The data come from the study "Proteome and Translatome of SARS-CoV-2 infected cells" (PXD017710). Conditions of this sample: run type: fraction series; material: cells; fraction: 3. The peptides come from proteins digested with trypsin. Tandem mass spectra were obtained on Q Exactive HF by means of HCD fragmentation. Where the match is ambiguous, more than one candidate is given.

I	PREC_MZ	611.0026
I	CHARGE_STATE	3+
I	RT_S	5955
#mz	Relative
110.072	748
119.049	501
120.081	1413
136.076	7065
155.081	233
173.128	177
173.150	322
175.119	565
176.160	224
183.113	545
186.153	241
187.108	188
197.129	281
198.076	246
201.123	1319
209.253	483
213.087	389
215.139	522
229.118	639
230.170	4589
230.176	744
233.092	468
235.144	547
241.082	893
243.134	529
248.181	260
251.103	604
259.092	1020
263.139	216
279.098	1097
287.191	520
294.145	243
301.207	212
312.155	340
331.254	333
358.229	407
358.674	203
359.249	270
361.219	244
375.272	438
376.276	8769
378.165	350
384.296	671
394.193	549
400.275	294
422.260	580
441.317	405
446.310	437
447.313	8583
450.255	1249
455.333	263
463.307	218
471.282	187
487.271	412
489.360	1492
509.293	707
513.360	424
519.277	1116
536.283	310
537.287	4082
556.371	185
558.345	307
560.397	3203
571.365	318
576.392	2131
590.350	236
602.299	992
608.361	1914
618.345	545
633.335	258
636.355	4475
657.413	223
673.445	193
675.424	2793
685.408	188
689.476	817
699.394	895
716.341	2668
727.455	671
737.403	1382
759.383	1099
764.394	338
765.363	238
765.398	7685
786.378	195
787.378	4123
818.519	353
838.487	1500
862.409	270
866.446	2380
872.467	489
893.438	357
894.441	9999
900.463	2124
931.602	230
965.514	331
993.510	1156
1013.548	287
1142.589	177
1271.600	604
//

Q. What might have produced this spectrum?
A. [TMT6plex]-GYSVEEVYDLAK[TMT6plex]
Confidence in the match: 99%

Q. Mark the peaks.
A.
136.076  Imm-Y
187.108  internal SV
201.123  internal VE-CO
229.118  internal VE
230.170  tag ion
233.092  internal YS-H2O
235.144  internal VY-CO
241.082  internal EE-H2O
251.103  internal YS
259.092  internal EE
263.139  internal VY
279.098  internal YD
287.191  b1
359.249  y1-NH3
376.276  y1
378.165  internal VYD
422.260  a2
447.313  y2
450.255  b2
509.293  a3
519.277  b3-H2O
537.287  b3
560.397  y3
608.361  a4
618.345  b4-H2O
636.355  b4
657.413  y4-H2O
675.424  y4
737.403  a5
764.394  y11-NH3(2+)
765.398  b5
838.487  y5
866.446  a6
894.441  b6
965.514  a7
993.510  b7
1271.600  b9

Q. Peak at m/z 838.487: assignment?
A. Ion y5 is the peak at m/z 838.487: the last 5 residues (YDLAK), charge 1+.

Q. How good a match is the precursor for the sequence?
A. Computed m/z 611.0012, giving +2.3 ppm error.

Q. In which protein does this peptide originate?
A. Zinc finger protein 638 (ZNF638, Q14966), residues 916 to 927.